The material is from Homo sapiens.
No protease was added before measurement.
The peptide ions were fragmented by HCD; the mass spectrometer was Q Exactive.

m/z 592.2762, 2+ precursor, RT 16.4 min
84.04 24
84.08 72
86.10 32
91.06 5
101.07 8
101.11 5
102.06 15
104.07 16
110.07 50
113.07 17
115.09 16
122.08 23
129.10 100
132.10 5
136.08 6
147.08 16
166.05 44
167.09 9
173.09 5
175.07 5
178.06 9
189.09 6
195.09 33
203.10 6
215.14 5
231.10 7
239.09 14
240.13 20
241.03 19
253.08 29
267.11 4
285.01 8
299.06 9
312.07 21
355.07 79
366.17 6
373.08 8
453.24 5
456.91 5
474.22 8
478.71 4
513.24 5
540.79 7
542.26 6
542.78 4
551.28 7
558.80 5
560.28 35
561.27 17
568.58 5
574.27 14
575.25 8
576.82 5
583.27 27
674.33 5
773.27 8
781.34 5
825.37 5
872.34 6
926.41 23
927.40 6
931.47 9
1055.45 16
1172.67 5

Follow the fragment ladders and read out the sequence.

The neutral mass is 1182.538 Da for the 2+ precursor at m/z 592.2762.

Stepping through the y ions from the C-terminus, beginning from water plus a proton (19.018):
y1 166.05: +147.03 = M(+15.99)
y2 253.08: +87.03 = S
y3 366.17: +113.09 = L/I
y(n) 825.37: +459.20 = unidentified residues
y(n) 926.41: +101.04 = T
y(n) 1055.45: +129.04 = E
End of the y ladder to MH+: 128.10 = K

Reading the b ions from the N-terminus, with a proton (1.007) as the start:
b(n) 474.22: +473.21 = unidentified residues
b(n) 931.47: +457.25 = unidentified residues
From the final b ion to the full peptide (MH+, water subtracted): 234.06 = a gap that could be C + M, or M(+15.99) + S

From b 474.22, y 825.37 and the neutral mass: 115.04 = D
From b 474.22, y 366.17 and the neutral mass: 344.16 = unidentified residues

Sequence with mass gaps: KETD(344.16 Da)LSM[+15.9949]. Read L as L or I.

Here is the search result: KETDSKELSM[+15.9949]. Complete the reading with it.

344.16: SKE, 344.170 by calculation
Calculated mass 1182.544 Da; observed 1182.538 Da.

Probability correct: 99%
Annotation: 84.08 [imm. K-NH3]; 166.05 [y(1)]; 86.10 [imm. L/I]; 253.08 [y(2)]; 583.27 [precursor-H2O 2+]; 84.04 [imm. E-H2O]; 926.41 [y(8)]; 240.13 [b(2)-H2O]; 1055.45 [y(9)]; 102.06 [imm. E]; 931.47 [b(8)]; 474.22 [b(4)]; 366.17 [y(3)]; 189.09 [y(2)-CH4SO]; 825.37 [y(7)]; 101.11 [a(1)]